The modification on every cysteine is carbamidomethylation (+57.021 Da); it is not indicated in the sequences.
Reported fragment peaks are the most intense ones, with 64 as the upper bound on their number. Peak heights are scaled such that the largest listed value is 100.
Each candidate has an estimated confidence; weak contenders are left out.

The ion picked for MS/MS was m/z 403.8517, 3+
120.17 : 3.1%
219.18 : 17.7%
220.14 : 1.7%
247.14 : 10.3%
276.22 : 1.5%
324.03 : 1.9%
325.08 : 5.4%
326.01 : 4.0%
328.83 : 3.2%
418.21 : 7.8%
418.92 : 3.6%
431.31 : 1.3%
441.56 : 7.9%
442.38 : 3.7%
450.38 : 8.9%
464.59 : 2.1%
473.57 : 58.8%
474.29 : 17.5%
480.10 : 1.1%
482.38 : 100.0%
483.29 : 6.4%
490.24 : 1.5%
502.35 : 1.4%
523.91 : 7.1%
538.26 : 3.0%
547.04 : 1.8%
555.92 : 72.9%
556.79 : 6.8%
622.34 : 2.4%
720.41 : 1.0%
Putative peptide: VFQDAM[Oxidation]AHM[Oxidation]K (firm, 99%)
Formula: C51H80N14O16S2 | Calculated mass: 1208.5318 Da | Precursor mass error: +1.2 ppm | Explained intensity: 60% | Backbone bonds with an ion: 5 of 9 | Protein: Phosphate-specific transport system accessory protein PhoU (B9G79_13525, A0A1Z3NAQ3) | Location: 163-172 | Neutral mass: 1208.533 Da
What each peak is: 120.17 [imm F], 219.18 [a2], 247.14 [b2], 325.08 [y5^2], 418.21 [y7^2], 482.38 [y8^2], 490.24 [b4], 555.92 [y9^2], 720.41 [y6]

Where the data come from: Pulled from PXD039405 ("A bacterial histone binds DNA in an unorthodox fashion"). Sample details: organism: Bdellovibrio bacteriovorus; material: cells; extract: sucrose gradient top fraction (soluble cytosolic proteins); method: LTQ Orbitrap Velos, CID, 120 min stepped gradient. Cleavage enzyme: trypsin. The spectra were recorded with CID fragmentation. Fragments were measured at unit resolution, so match them within 0.5 m/z.